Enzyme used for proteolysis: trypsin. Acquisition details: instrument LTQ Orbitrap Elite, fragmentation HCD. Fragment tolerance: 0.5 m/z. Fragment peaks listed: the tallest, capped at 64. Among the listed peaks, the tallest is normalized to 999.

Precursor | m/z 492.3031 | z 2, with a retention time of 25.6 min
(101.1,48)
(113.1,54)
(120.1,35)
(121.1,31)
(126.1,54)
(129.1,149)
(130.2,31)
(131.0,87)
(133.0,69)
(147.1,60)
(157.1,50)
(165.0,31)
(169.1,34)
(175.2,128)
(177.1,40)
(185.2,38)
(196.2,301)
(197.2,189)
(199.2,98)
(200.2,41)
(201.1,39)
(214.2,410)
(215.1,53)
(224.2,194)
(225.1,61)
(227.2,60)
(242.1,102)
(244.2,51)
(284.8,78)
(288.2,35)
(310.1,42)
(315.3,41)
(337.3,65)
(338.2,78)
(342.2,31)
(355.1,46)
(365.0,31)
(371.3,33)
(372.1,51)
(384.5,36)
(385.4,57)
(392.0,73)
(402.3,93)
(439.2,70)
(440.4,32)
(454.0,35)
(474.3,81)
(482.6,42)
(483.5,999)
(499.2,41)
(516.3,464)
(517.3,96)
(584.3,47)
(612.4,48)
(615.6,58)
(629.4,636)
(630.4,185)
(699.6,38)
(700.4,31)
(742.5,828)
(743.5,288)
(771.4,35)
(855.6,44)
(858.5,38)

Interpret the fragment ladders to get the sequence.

Charge 2+ and m/z 492.3031 put the neutral mass of the precursor at 982.592 Da.

y series, C-terminal end first, starting from the mass of water plus a proton (19.018):
y1 175.2: +156.2 = R
y2 288.2: +113.0 = L/I
y3 402.3: +114.1 = N
y4 516.3: +114.0 = N
y5 629.4: +113.1 = L/I
y6 742.5: +113.1 = L/I
y7 855.6: +113.1 = L/I
The whole peptide (MH+) lies 128.0 above the last y ion, matching K/Q

With a calculated mass of 982.592 Da, QIILNNIR is the matched peptide. Telling L from I or K from Q takes more than these masses.

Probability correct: 0.99
Fragment annotation: 483.5 [p-H2O++] | 742.5 [y6] | 629.4 [y5] | 516.3 [y4] | 214.2 [a2] | 743.5 [y6 isotope] | 224.2 [b2-H2O] | 630.4 [y5 isotope] | 175.2 [y1] | 242.1 [b2] | 517.3 [y4 isotope] | 402.3 [y3] | 338.2 [b3-NH3] | 337.3 [b3-H2O] | 101.1 [a1] | 612.4 [y5-NH3] | 855.6 [y7] | 288.2 [y2]